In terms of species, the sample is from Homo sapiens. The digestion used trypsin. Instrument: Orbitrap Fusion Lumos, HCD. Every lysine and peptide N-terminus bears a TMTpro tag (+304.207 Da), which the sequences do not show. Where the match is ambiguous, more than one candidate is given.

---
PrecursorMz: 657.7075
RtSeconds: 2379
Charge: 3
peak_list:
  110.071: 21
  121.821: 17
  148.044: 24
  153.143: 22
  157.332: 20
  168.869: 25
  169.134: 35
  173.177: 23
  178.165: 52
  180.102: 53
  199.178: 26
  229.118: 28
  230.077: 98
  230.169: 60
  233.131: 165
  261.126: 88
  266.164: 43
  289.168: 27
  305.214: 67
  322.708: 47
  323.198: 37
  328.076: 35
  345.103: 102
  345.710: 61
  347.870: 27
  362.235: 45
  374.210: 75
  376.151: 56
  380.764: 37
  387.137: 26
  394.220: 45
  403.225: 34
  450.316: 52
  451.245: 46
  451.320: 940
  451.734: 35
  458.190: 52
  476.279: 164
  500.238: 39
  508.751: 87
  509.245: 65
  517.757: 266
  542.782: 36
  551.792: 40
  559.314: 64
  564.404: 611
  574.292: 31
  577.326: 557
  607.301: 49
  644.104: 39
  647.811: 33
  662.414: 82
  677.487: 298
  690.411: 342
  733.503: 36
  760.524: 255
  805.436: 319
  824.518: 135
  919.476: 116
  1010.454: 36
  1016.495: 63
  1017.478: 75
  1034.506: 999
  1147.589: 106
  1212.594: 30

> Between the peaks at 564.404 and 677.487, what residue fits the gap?
The step is 113.083; leucine or isoleucine (L/I) has residue mass 113.084 and matches it.

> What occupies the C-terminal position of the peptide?
The residue is lysine (K).

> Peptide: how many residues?
Peptide length = 12 residues.

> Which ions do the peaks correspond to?
451.320 (y1 +K), 564.404 (y2 +I), 677.487 (y3 +L), 824.518 (y4 +M[Oxidation]), 362.235 (b1 +G), 476.279 (b2 +N), 577.326 (b3 +T), 690.411 (b4 +L), 805.436 (b5 +D), 919.476 (b6 +N), 1034.506 (b7 +D), 1147.589 (b8 +I), 760.524 (y4-CH4SO), 559.314 (b3-H2O), 1016.495 (b7-H2O), 1017.478 (b7-NH3), 662.414 (a4), 229.118 (internal LD), 230.077 (internal DN), 233.131 (internal IM[Oxidation]-CO), 261.126 (internal IM[Oxidation]), 345.103 (internal DND), 374.210 (internal IM[Oxidation]L), 376.151 (internal DIM[Oxidation]), 458.190 (internal LDND), 305.214 (whole tag)

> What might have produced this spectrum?
#1 GNTLDNDIM[Oxidation]LIK (confidence 99%)

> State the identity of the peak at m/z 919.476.
Assignment for m/z 919.476: b6, i.e. the first 6 residues (GNTLDN), charge 1+.

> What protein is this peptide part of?
Trypsin (P00761, Sus scrofa), residues 86 to 97.

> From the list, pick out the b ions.
b1, b2, b3, b4, b5, b6, b7 and b8.